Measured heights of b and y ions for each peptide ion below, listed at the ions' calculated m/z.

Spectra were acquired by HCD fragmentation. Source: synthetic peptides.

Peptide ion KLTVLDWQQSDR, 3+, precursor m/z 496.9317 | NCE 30
175.1190 ... 22.0 (y1)
242.1863 ... 6.0 (b2)
253.1219 ... 2.0 (y4²⁺)
290.1459 ... 6.0 (y2)
317.1512 ... 3.0 (y5²⁺)
343.2340 ... 5.0 (b3)
377.1779 ... 46.0 (y3)
410.1908 ... 3.0 (y6²⁺)
428.7500 ... 3.0 (b7²⁺)
442.3024 ... 20.0 (b4)
492.7793 ... 1.0 (b8²⁺)
505.2365 ... 100.0 (y4)
555.3865 ... 16.0 (b5)
633.2951 ... 33.0 (y5)
670.4134 ... 61.0 (b6)
819.3744 ... 7.0 (y6)
856.4927 ... 11.0 (b7)
934.4013 ... 4.0 (y7)
984.5513 ... 4.0 (b8)

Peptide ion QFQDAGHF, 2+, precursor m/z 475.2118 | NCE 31
166.0863 ... 100.0 (y1)
276.1343 ... 34.8 (b2)
303.1452 ... 78.3 (y2)
360.1666 ... 45.7 (y3)
392.6723 ... 21.7 (b7²⁺)
431.2037 ... 47.8 (y4)
546.2307 ... 73.9 (y5)
674.2892 ... 21.7 (y6)

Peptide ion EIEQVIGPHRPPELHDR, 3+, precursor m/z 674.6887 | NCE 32
175.1190 ... 29.0 (y1)
243.1339 ... 14.0 (b2)
290.1459 ... 2.0 (y2)
372.1765 ... 6.0 (b3)
432.2221 ... 4.0 (y7²⁺)
500.2351 ... 6.0 (b4)
510.2727 ... 6.0 (y8²⁺)
540.2889 ... 6.0 (y4)
578.8021 ... 6.0 (y9²⁺)
599.3035 ... 6.0 (b5)
627.3286 ... 27.0 (y10²⁺)
655.8392 ... 100.0 (y11²⁺)
712.3876 ... 94.0 (b6)
761.9155 ... 45.0 (y13²⁺)
766.3842 ... 2.0 (y6)
825.9448 ... 35.0 (y14²⁺)
863.4370 ... 17.0 (y7)
890.4661 ... 54.0 (y15²⁺)

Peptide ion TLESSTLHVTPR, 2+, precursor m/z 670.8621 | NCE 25
215.1390 ... 50.0 (b2)
272.1717 ... 31.8 (y2)
344.1816 ... 22.7 (b3)
373.2194 ... 72.7 (y3)
431.2137 ... 4.5 (b4)
455.7589 ... 4.5 (y8²⁺)
472.2878 ... 27.3 (y4)
499.2749 ... 40.9 (y9²⁺)
563.7962 ... 100.0 (y10²⁺)
609.3467 ... 68.2 (y5)
620.3383 ... 18.2 (y11²⁺)
722.4308 ... 22.7 (y6)
823.4785 ... 27.3 (y7)
869.4363 ... 22.7 (b8)
910.5105 ... 27.3 (y8)
968.5048 ... 45.5 (b9)
997.5425 ... 59.1 (y9)
1069.5524 ... 13.6 (b10)
1126.5851 ... 77.3 (y10)

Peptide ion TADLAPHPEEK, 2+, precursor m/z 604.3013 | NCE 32
147.1128 ... 8.0 (y1)
173.0921 ... 38.0 (b2)
276.1554 ... 11.0 (y2)
288.1190 ... 85.0 (b3)
320.1585 ... 2.0 (y5²⁺)
368.6848 ... 12.0 (y6²⁺)
401.2031 ... 15.0 (b4)
402.2060 ... 3.0 (b8²⁺)
404.2034 ... 4.0 (y7²⁺)
405.1980 ... 3.0 (y3)
460.7455 ... 3.0 (y8²⁺)
472.2402 ... 7.0 (b5)
502.2508 ... 92.0 (y4)
518.2589 ... 6.0 (y9²⁺)
553.7775 ... 4.0 (y10²⁺)
639.3097 ... 16.0 (y5)
706.3519 ... 4.0 (b7)
736.3624 ... 100.0 (y6)
807.3995 ... 40.0 (y7)
920.4836 ... 18.0 (y8)
932.4472 ... 2.0 (b9)
1035.5105 ... 46.0 (y9)
1061.4899 ... 2.0 (b10)
1106.5476 ... 4.0 (y10)

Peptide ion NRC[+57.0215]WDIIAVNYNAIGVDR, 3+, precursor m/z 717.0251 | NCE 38
175.1190 ... 52.0 (y1)
216.0946 ... 1.0 (b3²⁺)
271.1513 ... 5.0 (b2)
290.1459 ... 7.0 (y2)
366.6477 ... 8.0 (b5²⁺)
389.2143 ... 2.0 (y3)
423.1898 ... 5.0 (b6²⁺)
431.1820 ... 2.0 (b3)
446.2358 ... 32.0 (y4)
479.7318 ... 2.0 (b7²⁺)
515.2504 ... 5.0 (b8²⁺)
559.3198 ... 23.0 (y5)
617.2613 ... 2.0 (b4)
630.3569 ... 22.0 (y6)
703.3377 ... 2.0 (b11²⁺)
732.2882 ... 100.0 (b5)
744.3999 ... 32.0 (y7)
845.3723 ... 68.0 (b6)
907.4632 ... 22.0 (y8)
930.4647 ... 9.0 (b16²⁺)
958.4564 ... 21.0 (b7)
1021.5061 ... 32.0 (y9)
1029.4934 ... 28.0 (b8)
1120.5746 ... 10.0 (y10)
1128.5619 ... 5.0 (b9)
1191.6117 ... 9.0 (y11)
1242.6049 ... 2.0 (b10)
1304.6957 ... 2.0 (y12)

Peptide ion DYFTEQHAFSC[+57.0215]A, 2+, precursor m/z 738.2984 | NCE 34
250.0856 ... 88.0 (y2)
279.0975 ... 100.0 (b2)
337.1176 ... 27.0 (y3)
426.1660 ... 15.0 (b3)
527.2136 ... 10.0 (b4)
555.2231 ... 4.0 (y5)
656.2562 ... 3.0 (b5)
692.2820 ... 27.0 (y6)
784.3148 ... 9.0 (b6)
820.3406 ... 6.0 (y7)
921.3737 ... 17.0 (b7)
949.3832 ... 12.0 (y8)
992.4108 ... 24.0 (b8)
1050.4309 ... 26.0 (y9)
1139.4792 ... 9.0 (b9)
1197.4994 ... 12.0 (y10)
1226.5112 ... 3.0 (b10)

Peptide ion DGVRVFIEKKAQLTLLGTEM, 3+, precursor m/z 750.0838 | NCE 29
150.0583 ... 82.1 (y1)
279.1009 ... 32.2 (y2)
380.1486 ... 7.1 (y3)
437.1701 ... 14.3 (y4)
527.2936 ... 3.6 (b5)
550.2542 ... 7.1 (y5)
586.8430 ... 10.7 (b10²⁺)
622.3615 ... 7.1 (b11²⁺)
674.3621 ... 17.9 (b6)
686.3908 ... 10.7 (b12²⁺)
742.9328 ... 32.2 (b13²⁺)
787.4461 ... 14.3 (b7)
793.4567 ... 17.9 (b14²⁺)
849.9987 ... 67.9 (b15²⁺)
906.5407 ... 100.0 (b16²⁺)
916.4887 ... 17.9 (b8)
935.0515 ... 53.6 (b17²⁺)
985.5753 ... 75.0 (b18²⁺)
1050.0966 ... 46.4 (b19²⁺)

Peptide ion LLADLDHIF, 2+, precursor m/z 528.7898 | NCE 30
166.0863 ... 3.0 (y1)
227.1754 ... 56.0 (b2)
279.1703 ... 2.0 (y2)
298.2125 ... 5.0 (b3)
413.2395 ... 3.0 (b4)
416.2292 ... 13.0 (y3)
472.2478 ... 4.0 (y8²⁺)
531.2562 ... 9.0 (y4)
644.3402 ... 12.0 (y5)
759.3672 ... 19.0 (y6)
778.4094 ... 12.0 (b7)
830.4043 ... 100.0 (y7)
943.4883 ... 19.0 (y8)

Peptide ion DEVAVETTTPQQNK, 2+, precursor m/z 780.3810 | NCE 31
147.1128 ... 4.9 (y1)
245.0768 ... 45.1 (b2)
261.1557 ... 9.8 (y2)
344.1452 ... 53.7 (b3)
389.2143 ... 9.8 (y3)
415.1823 ... 62.2 (b4)
514.2507 ... 24.4 (b5)
517.2729 ... 1.2 (y4)
614.3256 ... 100.0 (y5)
643.2933 ... 6.1 (b6)
715.3734 ... 26.8 (y6)
744.3410 ... 1.2 (b7)
816.4210 ... 28.1 (y7)
917.4687 ... 53.7 (y8)
946.4364 ... 2.4 (b9)
1046.5112 ... 91.5 (y9)
1145.5797 ... 41.5 (y10)
1216.6168 ... 23.2 (y11)

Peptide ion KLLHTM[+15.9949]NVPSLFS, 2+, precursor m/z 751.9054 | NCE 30
242.1863 ... 4.0 (b2)
253.1183 ... 56.0 (y2)
355.2704 ... 8.0 (b3)
366.2024 ... 3.0 (y3)
427.7313 ... 13.0 (b7²⁺)
453.2344 ... 2.0 (y4)
477.2655 ... 72.0 (b8²⁺)
492.3293 ... 14.0 (b4)
525.7919 ... 20.0 (b9²⁺)
550.2871 ... 56.0 (y5)
569.3079 ... 47.0 (b10²⁺)
593.3770 ... 3.0 (b5)
625.8499 ... 40.0 (b11²⁺)
649.3555 ... 4.0 (y6)
699.3841 ... 24.0 (b12²⁺)
740.4124 ... 2.0 (b6)
854.4553 ... 13.0 (b7)
953.5237 ... 100.0 (b8)
1137.6085 ... 13.0 (b10)
1148.5405 ... 3.0 (y10)
1250.6925 ... 30.0 (b11)

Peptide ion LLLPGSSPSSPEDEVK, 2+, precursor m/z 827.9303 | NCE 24
227.1754 ... 16.0 (b2)
340.2595 ... 5.0 (b3)
658.3043 ... 100.0 (y13²⁺)
668.3978 ... 2.0 (b7)
714.8463 ... 26.0 (y14²⁺)
716.3461 ... 3.0 (y6)
987.4630 ... 8.0 (y9)
1074.4950 ... 3.0 (y10)
1161.5270 ... 2.0 (y11)
1218.5485 ... 2.0 (y12)
1315.6012 ... 23.0 (y13)
1428.6853 ... 1.0 (y14)